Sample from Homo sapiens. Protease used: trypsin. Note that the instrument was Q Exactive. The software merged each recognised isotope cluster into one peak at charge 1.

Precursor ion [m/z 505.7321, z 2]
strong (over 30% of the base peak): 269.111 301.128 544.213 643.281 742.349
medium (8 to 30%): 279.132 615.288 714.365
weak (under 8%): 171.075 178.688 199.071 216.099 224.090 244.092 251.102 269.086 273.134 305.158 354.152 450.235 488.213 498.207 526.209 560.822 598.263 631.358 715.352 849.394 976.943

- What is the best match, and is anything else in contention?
  HYAGDVVYS (0.98)

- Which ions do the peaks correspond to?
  [(269.111, "y2"), (301.128, "b2"), (544.213, "b5"), (643.281, "b6"), (742.349, "b7"), (251.102, "y2-H2O"), (354.152, "b3-H2O"), (273.134, "a2"), (615.288, "a6"), (244.092, "internal AGD")]

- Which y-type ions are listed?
  y2.

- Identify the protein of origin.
  Unconventional myosin-Id (MYO1D, O94832), residues 507 to 515.